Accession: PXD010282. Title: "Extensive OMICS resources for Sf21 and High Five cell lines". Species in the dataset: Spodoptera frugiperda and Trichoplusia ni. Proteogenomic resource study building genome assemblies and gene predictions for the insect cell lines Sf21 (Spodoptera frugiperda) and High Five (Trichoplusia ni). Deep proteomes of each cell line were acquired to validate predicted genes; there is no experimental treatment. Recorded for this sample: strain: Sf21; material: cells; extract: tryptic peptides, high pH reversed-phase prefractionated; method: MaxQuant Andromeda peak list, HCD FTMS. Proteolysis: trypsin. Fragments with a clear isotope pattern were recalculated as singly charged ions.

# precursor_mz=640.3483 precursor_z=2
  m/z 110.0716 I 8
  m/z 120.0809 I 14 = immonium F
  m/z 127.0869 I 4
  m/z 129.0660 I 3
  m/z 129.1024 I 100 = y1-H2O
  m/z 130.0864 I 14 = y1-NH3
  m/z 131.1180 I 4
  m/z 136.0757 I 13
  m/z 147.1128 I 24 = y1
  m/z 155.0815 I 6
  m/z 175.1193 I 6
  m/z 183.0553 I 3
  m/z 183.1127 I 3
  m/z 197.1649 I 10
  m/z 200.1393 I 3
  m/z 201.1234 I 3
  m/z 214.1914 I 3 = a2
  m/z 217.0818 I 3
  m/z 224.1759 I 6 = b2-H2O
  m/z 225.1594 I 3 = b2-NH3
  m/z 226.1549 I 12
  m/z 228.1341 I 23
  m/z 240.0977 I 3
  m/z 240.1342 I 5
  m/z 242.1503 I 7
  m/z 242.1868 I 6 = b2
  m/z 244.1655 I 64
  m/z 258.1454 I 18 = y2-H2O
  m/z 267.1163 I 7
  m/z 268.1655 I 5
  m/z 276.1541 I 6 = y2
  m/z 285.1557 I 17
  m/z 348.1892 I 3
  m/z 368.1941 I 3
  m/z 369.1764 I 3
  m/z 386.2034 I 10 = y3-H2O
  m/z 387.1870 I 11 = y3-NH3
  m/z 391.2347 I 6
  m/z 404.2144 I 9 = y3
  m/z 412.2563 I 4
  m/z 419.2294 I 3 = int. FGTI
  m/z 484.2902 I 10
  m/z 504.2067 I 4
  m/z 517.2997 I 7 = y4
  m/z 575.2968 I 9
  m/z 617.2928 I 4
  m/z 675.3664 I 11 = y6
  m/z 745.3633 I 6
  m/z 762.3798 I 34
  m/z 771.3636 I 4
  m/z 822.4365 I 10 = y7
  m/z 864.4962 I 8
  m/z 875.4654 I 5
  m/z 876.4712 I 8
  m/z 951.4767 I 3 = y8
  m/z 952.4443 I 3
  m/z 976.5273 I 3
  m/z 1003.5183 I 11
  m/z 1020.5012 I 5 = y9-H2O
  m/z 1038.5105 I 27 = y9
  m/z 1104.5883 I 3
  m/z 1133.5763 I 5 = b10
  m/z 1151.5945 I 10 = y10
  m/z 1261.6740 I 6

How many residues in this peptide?
A total of 11 residues.

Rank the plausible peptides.
KLSEFGTIQEK - 99%